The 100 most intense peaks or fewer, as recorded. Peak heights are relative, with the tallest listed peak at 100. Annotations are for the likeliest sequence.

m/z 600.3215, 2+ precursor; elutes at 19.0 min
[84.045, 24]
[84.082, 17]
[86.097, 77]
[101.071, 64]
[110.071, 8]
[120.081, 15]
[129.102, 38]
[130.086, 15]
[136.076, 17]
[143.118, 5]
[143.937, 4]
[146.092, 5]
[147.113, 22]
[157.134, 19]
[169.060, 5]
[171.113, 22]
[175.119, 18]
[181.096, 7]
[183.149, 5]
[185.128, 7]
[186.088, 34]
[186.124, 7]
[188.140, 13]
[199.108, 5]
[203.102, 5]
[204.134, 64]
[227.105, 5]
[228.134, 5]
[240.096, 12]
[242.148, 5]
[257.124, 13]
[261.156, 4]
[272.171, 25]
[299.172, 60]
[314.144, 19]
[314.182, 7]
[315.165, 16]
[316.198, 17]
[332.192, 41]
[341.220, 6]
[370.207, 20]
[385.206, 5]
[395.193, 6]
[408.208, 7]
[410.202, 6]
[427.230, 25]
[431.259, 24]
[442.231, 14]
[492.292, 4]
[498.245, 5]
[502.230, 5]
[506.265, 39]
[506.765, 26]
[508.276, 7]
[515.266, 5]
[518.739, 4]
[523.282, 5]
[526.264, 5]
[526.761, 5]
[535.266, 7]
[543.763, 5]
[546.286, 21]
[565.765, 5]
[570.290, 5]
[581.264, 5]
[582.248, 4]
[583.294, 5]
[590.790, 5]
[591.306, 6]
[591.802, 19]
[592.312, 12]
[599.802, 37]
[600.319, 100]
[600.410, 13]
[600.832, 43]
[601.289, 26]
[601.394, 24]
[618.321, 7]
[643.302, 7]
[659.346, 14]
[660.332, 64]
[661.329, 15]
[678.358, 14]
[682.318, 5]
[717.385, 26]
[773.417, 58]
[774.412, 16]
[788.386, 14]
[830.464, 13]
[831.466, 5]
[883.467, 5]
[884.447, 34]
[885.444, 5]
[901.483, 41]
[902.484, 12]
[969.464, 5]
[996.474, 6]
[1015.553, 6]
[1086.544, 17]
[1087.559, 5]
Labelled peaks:
  84.045 imm. Q-NH3
  84.082 imm. K-NH3
  86.097 imm. L/I
  101.071 imm. Q
  129.102 y1-H2O+
  130.086 y1-NH3+
  143.118 a2+
  147.113 y1+
  171.113 b2+
  186.088 int. GQ
  186.124 y2-H2O+
  204.134 y2+
  228.134 int. LN
  242.148 int. QL
  257.124 int. QQ
  299.172 b3+
  314.144 int. GQQ
  314.182 y3-H2O+
  315.165 y3-NH3+
  332.192 y3+
  370.207 int. QQL
  410.202 b4-NH3+
  427.230 b4+
  431.259 y4+
  442.231 y8-H2O++
  506.265 y9-H2O++
  506.765 y9-H2O++ isotope
  515.266 y9++
  535.266 y10-NH3++
  546.286 y5+
  600.319 p++
  643.302 y6-NH3+
  660.332 y6+
  773.417 y7+
  883.467 y8-H2O+
  884.447 y8-NH3+
  885.444 y8-NH3+ isotope
  901.483 y8+
  902.484 y8+ isotope
Peptide: LGQQLNDVQGK (near certain, 99%)
Mods: none
Calculated mass: 1198.6306 Da
Precursor error: -1.8 ppm
Explained intensity: 62%
Bond coverage: 9 of 10
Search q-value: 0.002
Source protein: Myosin heavy chain, muscle (PSYICH_LOCUS1747, A0A9P0CBR1)
Position in protein: 1249-1259
Precursor neutral mass: 1198.628 Da

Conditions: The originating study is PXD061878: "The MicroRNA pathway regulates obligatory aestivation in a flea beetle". Source organism: Psylliodes chrysocephalus. Conditions of this sample: material: whole body, adult females (pool of 4). Proteolysis: trypsin. Precursors were fragmented using HCD; instrument: Q Exactive.